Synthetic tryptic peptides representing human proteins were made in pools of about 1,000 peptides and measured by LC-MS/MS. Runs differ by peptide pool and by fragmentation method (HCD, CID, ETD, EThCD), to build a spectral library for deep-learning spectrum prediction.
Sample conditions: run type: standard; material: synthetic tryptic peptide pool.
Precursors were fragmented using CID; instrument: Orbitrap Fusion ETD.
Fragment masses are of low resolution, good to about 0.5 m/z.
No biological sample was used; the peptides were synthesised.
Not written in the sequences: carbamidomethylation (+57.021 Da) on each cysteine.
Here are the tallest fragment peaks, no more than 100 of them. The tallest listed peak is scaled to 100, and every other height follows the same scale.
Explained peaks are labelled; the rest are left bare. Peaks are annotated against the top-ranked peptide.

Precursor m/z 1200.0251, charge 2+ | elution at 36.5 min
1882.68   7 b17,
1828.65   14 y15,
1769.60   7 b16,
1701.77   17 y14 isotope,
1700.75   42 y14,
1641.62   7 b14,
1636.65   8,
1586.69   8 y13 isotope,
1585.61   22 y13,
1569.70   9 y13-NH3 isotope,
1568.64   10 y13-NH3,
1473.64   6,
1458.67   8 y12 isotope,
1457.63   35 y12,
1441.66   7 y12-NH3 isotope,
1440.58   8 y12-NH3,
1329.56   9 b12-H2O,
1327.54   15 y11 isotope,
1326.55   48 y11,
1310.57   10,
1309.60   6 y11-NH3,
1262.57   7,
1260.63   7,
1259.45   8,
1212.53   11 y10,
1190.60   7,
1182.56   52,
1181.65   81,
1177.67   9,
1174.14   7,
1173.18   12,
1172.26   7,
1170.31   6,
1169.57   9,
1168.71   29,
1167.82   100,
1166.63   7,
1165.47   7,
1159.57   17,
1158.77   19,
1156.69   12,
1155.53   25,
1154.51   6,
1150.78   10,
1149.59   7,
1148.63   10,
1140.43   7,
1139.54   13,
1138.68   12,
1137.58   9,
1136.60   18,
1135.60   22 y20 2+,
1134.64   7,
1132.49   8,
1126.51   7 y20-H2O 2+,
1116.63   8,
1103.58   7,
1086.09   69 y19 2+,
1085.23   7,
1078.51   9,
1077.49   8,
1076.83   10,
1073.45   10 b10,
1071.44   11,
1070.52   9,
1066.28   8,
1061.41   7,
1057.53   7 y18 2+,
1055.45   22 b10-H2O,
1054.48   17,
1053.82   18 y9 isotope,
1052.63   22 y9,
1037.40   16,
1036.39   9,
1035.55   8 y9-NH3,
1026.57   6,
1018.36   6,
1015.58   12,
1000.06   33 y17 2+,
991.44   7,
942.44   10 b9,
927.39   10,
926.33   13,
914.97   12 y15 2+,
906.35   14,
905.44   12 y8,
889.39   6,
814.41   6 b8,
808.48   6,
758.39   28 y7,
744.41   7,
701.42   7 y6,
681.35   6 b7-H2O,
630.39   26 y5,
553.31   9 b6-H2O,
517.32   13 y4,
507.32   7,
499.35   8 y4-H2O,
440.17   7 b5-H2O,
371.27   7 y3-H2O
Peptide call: EVGDGLQDQMNCM(+15.99)M(+15.99)GALQELK
ID confidence: 99%
Competing matches: -
PTMs: oxidation on M13 and oxidation on M14 | Chemical formula: C95H159N27O37S4 | Precursor error: +3.5 ppm | Intensity explained: 46% | Cleavages seen: 16 of 20 | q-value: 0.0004 | Observed mass: 2398.036 Da | Order not shown by the fragments: G5-L6, Q18-K21